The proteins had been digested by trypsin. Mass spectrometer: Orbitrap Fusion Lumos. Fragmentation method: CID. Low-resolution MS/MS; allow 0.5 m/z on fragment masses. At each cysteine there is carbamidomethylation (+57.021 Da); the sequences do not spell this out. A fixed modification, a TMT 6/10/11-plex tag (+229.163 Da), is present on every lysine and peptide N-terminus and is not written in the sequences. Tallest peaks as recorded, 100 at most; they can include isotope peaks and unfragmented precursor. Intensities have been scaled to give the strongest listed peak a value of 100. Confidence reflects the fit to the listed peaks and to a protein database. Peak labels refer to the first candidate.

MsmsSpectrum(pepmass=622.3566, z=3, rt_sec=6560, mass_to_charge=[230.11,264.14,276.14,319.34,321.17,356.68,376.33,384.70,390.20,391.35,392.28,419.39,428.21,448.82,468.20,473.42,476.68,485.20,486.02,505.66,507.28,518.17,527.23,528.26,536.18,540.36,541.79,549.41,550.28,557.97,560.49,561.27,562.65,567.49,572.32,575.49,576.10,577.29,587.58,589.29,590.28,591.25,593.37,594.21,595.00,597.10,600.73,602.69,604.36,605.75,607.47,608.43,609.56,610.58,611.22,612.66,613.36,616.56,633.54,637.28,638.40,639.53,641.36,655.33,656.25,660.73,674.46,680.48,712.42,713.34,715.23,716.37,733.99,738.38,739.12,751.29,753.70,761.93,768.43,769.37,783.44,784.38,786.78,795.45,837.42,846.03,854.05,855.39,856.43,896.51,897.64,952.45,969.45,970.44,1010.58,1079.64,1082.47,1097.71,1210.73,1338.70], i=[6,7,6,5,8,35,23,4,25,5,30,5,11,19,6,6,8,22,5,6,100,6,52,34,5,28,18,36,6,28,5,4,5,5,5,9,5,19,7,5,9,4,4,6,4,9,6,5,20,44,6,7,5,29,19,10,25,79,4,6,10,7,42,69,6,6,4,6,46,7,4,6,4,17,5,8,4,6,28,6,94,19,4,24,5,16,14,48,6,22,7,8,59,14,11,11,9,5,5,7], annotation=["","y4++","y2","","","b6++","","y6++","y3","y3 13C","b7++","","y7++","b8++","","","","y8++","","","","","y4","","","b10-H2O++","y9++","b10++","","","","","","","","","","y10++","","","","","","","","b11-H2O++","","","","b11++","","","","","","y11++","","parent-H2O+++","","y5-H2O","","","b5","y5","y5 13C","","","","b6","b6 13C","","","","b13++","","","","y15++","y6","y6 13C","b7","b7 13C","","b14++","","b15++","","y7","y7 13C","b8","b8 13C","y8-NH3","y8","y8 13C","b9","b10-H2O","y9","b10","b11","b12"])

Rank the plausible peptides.
LGGAIAAINSIQHNTR, 99%

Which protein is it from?
Glycosyltransferase 8 domain-containing protein 1 (GLT8D1, Q68CQ7), residues 77 to 92.

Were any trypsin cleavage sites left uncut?
None present.

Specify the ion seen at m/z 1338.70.
The signal at m/z 1338.70 is annotated b12: the first 12 residues (LGGAIAAINSIQ), charge 1+.